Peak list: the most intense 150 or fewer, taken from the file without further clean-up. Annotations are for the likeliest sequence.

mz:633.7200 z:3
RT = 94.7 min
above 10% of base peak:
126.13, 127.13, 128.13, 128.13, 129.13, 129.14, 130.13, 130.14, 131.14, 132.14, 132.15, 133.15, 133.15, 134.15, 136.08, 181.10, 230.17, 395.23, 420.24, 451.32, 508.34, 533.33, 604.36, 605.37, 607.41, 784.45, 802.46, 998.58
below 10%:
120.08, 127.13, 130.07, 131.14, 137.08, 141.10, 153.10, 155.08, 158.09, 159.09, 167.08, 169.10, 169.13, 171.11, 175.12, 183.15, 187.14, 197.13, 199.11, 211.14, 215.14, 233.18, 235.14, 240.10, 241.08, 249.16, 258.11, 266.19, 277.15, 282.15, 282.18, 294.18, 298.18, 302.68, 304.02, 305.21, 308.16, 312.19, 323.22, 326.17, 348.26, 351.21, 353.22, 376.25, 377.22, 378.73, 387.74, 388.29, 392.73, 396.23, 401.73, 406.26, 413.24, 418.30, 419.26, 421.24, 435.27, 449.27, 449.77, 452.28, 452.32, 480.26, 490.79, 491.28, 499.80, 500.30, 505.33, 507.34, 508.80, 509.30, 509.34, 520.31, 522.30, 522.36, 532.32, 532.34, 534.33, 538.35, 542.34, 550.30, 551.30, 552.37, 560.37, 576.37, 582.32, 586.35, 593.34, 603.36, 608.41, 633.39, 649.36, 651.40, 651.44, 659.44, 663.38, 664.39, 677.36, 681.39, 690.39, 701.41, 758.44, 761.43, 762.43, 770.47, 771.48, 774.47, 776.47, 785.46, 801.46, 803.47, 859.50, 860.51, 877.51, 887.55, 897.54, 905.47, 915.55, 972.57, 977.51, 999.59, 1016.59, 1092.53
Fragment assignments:
m/z 451.32: y1
m/z 508.34: y2
m/z 607.41: y3
m/z 770.47: y4
m/z 420.24: b1
m/z 533.33: b2
m/z 604.36: b3
m/z 701.41: b4
m/z 802.46: b5
m/z 915.55: b6
m/z 1016.59: b7
m/z 586.35: b3-18
m/z 784.45: b5-18
m/z 897.54: b6-18
m/z 998.58: b7-18
m/z 505.33: a2
m/z 576.37: a3
m/z 774.47: a5
m/z 887.55: a6
m/z 141.10: internal AP-28
m/z 169.10: internal AP
m/z 171.11: internal PT-28
m/z 181.10: internal PT-18
m/z 187.14: internal TL-28
m/z 197.13: internal TL-18
m/z 199.11: internal PT
m/z 215.14: internal TL
m/z 249.16: internal LY-28
m/z 277.15: internal LY
m/z 282.18: internal IAP
m/z 294.18: internal PTL-18
m/z 312.19: internal PTL
m/z 413.24: internal PTLT
m/z 136.08: imm. Y
m/z 305.21: intact tag
m/z 126.13: reporter ion
m/z 127.13: reporter ion
m/z 127.13: reporter ion
m/z 128.13: reporter ion
m/z 128.13: reporter ion
m/z 129.13: reporter ion
m/z 129.14: reporter ion
m/z 130.13: reporter ion
m/z 130.14: reporter ion
m/z 131.14: reporter ion
m/z 131.14: reporter ion
m/z 132.14: reporter ion
m/z 132.15: reporter ion
m/z 133.15: reporter ion
m/z 133.15: reporter ion
m/z 134.15: reporter ion
m/z 137.08: imm. Y isotope
m/z 421.24: b1 isotope
m/z 452.32: y1 isotope
m/z 509.34: y2 isotope
m/z 534.33: b2 isotope
m/z 605.37: b3 isotope
m/z 608.41: y3 isotope
m/z 771.48: y4 isotope
m/z 785.46: b5-18 isotope
m/z 803.47: b5 isotope
m/z 999.59: b7-18 isotope
Candidate: [+304.2071]-DIAPTLTLYVGK[+304.2071] [99%]
PTMs: a TMTpro tag on the N-terminus and a TMTpro tag on K12
Chemical formula: C76[13C]14H149N15[15N]4O24
Calculated monoisotopic mass: 1898.1374 Da
Bonds covered: 11 of 11
From protein: Haptoglobin (Hp, P06866)
Location: 157-168
Species: Rattus norvegicus

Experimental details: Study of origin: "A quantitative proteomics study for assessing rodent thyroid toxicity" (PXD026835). Species sampled: Rattus norvegicus. Experimental condition: strain: Wistar (RjHan:WI), male; material: liver; fraction: 1. Proteins were proteolysed with trypsin. Acquired on Q Exactive HF with HCD.